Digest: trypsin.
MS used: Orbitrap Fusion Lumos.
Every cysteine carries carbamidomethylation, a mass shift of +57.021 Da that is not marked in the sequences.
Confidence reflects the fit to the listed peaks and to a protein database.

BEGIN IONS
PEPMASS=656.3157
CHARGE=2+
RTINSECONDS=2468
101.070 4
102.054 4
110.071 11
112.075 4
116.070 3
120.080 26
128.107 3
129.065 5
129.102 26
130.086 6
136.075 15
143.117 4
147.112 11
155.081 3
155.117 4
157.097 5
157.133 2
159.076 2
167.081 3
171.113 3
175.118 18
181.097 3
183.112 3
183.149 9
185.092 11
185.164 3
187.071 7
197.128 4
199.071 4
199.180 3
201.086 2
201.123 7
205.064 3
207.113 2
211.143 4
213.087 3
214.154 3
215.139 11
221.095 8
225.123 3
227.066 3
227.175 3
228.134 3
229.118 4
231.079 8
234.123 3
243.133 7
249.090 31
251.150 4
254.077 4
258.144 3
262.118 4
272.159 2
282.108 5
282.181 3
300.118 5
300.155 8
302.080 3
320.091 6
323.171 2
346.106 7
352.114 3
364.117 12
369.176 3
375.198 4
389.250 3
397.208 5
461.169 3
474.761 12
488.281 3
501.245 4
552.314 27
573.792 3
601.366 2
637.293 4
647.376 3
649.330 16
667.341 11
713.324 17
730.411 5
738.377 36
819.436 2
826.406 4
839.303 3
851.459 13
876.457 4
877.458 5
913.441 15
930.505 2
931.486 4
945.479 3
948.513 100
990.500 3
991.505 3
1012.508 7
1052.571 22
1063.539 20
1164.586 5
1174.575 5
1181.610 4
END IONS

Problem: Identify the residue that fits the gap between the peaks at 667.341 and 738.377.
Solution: The gap amounts to 71.036; the matching residue is alanine (A) at residue mass 71.037.

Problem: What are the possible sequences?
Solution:
  M(+15.99)TDPIADYLTR 99%

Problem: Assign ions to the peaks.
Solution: 175.118 y1 +R | 389.250 y3 +LT | 552.314 y4 +Y | 667.341 y5 +D | 738.377 y6 +A | 851.459 y7 +I | 948.513 y8 +P | 474.761 y8++ | 1063.539 y9 +D | 1164.586 y10 +T | 249.090 b2 +M(+15.99)T | 364.117 b3 +D | 461.169 b4 +P | 649.330 y5-H2O | 930.505 y8-H2O | 931.486 y8-NH3 | 573.792 y10-H2O++ | 185.092 b2-CH4SO | 231.079 b2-H2O | 300.118 b3-CH4SO | 346.106 b3-H2O | 221.095 a2 | 183.149 internal-PI-CO | 197.128 internal-LT-H2O | 211.143 internal-PI | 213.087 internal-DP | 215.139 internal-LT | 282.181 internal-PIA | 397.208 internal-DPIA | 136.075 Y immonium
Apparently also in the isolation window: GEIVSLPDYYR, 2+, precursor 656.33. Ions: 187.071 b2 | 300.155 b3 | 501.245 y3 | 713.324 y5 | 826.406 y6 | 913.441 y7 | 1012.508 y8